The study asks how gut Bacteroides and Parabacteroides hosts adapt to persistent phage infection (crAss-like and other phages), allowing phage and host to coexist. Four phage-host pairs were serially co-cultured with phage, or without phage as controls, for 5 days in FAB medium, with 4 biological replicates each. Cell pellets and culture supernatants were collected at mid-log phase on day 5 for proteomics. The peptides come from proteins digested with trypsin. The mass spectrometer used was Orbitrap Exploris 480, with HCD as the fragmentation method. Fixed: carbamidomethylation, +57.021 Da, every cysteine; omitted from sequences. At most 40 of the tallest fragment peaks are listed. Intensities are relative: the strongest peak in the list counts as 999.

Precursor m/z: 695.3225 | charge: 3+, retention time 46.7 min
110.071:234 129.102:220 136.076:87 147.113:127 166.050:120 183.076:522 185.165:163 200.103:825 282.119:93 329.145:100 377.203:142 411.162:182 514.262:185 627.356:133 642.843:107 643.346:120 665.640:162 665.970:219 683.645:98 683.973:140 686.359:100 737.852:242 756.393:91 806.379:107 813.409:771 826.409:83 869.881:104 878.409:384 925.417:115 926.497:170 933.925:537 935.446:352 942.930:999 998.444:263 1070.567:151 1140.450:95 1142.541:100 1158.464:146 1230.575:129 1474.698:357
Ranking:
1. AQEGSHPFCGSIGELHTEK, probability 99%
Modifications: only the fixed ones | Elemental formula: C88H134N26O31S | Bond coverage: 11 of 18 | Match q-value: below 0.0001 | Stretches of unproven order: A1-Q2, G4-S5, P7-F8, C9-S11, E14-L15, T17-E18
Fragment matches:
- imm. H, 110.071
- y1-H2O, 129.102
- y1, 147.113
- b2-NH3, 183.076
- b2, 200.103
- int GSH, 282.119
- b3, 329.145
- y3, 377.203
- int EGSH, 411.162
- y4, 514.262
- y13++, 737.852
- y6, 756.393
- y14++, 806.379
- y7, 813.409
- y16++, 878.409
- y8, 926.497
- y17-H2O++, 933.925
- y17++, 942.930
- y18-NH3++, 998.444
- b11-H2O, 1140.450
- b11, 1158.464
- y11, 1230.575
- y13, 1474.698